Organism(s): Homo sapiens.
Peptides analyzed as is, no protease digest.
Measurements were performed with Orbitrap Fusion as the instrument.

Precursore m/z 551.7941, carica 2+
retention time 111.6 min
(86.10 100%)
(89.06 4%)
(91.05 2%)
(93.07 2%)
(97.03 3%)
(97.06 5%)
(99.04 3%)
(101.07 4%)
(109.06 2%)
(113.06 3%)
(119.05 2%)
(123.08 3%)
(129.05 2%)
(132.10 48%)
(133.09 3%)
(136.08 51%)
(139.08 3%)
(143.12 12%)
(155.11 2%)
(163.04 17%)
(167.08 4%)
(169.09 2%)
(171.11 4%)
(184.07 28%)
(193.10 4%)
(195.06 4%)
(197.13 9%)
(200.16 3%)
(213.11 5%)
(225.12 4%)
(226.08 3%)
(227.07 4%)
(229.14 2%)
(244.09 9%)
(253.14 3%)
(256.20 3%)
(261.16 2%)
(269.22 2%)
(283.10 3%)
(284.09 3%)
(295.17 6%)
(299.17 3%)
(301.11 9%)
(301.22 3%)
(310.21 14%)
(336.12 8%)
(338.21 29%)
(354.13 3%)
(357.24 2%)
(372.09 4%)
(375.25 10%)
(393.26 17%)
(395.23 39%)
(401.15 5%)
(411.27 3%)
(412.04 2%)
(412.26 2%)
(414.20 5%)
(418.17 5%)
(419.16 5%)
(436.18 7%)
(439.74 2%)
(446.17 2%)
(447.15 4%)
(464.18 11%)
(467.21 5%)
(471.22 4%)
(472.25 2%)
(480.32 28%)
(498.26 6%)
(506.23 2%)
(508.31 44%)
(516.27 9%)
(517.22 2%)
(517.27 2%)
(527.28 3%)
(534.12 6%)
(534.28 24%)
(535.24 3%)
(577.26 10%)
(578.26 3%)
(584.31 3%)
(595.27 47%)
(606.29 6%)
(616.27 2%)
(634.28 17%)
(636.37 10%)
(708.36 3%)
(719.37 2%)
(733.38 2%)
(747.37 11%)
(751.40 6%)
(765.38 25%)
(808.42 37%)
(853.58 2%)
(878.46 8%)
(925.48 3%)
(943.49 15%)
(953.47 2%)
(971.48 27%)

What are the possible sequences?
{"[Gln->pyro-Glu]-QLIGIQDGYL": "almost certain, 99%"}

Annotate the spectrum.
86.10 [immonium L/I], 101.07 [immonium Q], 132.10 [y1], 136.08 [immonium Y], 143.12 [int IG-CO], 171.11 [int IG], 197.13 [a2], 225.12 [b2], 244.09 [int QD], 295.17 [y2], 299.17 [int GIQ], 301.11 [int QDG], 310.21 [a3], 336.12 [int DGY], 338.21 [b3], 395.23 [b4], 412.26 [int IGIQ], 414.20 [int GIQD], 464.18 [int QDGY], 467.21 [y4], 480.32 [a5], 508.31 [b5], 577.26 [y5-H2O], 595.27 [y5], 636.37 [b6], 708.36 [y6], 733.38 [b7-H2O], 747.37 [y7-H2O], 751.40 [b7], 765.38 [y7], 808.42 [b8], 878.46 [y8], 943.49 [a9], 953.47 [b9-H2O], 971.48 [b9]

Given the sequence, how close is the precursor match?
Compared with the calculated m/z (551.7926), the error amounts to +2.7 ppm.

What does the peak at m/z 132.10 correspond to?
m/z 132.10, ion y1, the last residue (L), charge 1+.

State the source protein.
Eukaryotic translation initiation factor 5A-1 (EIF5A, P63241), residues 90 to 99; it is shared, with other genes numbering 1.

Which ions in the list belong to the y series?
y1, y2, y4, y5, y6, y7 and y8.